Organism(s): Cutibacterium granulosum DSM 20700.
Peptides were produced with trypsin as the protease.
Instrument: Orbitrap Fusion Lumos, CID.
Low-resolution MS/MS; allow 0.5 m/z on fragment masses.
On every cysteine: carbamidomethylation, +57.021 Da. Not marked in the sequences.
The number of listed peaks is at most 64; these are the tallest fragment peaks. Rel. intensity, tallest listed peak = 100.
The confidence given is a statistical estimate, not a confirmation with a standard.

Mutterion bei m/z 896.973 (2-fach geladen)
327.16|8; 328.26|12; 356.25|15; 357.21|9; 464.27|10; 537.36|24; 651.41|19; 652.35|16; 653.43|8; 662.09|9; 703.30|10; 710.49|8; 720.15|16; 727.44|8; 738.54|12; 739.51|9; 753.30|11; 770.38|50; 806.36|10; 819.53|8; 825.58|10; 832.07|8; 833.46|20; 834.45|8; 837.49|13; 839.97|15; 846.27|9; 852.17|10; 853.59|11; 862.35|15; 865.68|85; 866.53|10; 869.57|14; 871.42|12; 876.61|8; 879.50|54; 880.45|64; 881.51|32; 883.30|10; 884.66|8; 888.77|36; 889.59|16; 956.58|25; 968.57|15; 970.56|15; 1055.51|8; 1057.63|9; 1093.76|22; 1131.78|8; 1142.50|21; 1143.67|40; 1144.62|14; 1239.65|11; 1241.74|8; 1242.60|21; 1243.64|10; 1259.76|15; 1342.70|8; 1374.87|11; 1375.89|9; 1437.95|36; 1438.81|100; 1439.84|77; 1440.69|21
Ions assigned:
464.27 → y4
968.57 → y9
1055.51 → y10
1142.50 → y11
1241.74 → y12
1437.95 → y14
356.25 → b4
651.41 → b7
738.54 → b8
825.58 → b9
328.26 → a4
710.49 → a8 or y14-H2O++
Proposed sequence: GKGIPVVSSSGSCIGM[Oxidation]IK
Certainty: 90%
Modifications: oxidation on M16
Elemental formula: C75H133N21O25S2
Calculated monoisotopic mass: 1791.9223 Da
Share of listed intensity explained: 14%
Bonds covered: 6 of 17
Precursor neutral mass: 1791.931 Da